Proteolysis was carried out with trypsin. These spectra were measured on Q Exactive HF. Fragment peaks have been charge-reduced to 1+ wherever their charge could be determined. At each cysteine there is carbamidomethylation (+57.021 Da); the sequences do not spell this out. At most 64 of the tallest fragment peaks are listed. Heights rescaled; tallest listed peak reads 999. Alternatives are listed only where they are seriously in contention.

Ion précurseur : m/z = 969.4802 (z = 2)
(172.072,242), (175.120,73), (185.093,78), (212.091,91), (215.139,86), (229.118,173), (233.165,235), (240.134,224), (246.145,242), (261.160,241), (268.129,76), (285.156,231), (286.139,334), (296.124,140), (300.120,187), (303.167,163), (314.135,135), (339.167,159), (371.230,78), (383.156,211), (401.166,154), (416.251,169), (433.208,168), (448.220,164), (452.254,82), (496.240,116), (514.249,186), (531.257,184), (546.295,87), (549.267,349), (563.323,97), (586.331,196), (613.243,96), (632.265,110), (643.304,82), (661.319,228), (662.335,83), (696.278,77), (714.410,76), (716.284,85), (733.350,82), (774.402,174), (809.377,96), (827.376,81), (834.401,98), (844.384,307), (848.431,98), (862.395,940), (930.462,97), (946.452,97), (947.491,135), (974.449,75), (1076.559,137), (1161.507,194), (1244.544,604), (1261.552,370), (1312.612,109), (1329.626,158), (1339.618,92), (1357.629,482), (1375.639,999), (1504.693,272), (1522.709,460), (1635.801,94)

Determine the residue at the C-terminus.
Leucine or isoleucine, symbol L/I.

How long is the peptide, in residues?
Peptide length = 18 residues.

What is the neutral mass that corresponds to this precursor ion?
The neutral mass is 1936.946 Da, from (m/z − 1.00728) × 2.

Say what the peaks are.
b13 1375.639, b8 862.395, b12-H2O 1244.544, b13-H2O 1357.629, b14 1522.709, b5 549.267, y3-NH3 286.139, b8-H2O 844.384, b14-H2O 1504.693, y2 246.145, internal GN 172.072, internal LF 261.160, internal LF-CO 233.165, y3-H2O 285.156, internal PSDTLF 661.319, b11 1161.507, internal PSD 300.120, internal PSDTL 514.249, b5-H2O 531.257, y2-NH3 229.118, y4 416.251, b4 448.220, y3 303.167, internal DTPS 401.166, internal DTP-H2O 296.124, y10 1076.559, internal DTP 314.135, a8 834.401, y5 563.323, internal PSEPSD 613.243, b15 1635.801, y5-NH3 546.295, internal TL 215.139, b7 733.350, internal PS 185.093

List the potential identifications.
KFGDTPSEPSDTLFLGNL
Reliability: 0.99

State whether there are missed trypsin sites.
The count is 1, after K1.

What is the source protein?
Nuclear localization sequence-binding protein (NSR1, P27476, Saccharomyces cerevisiae), residues 257 to 274.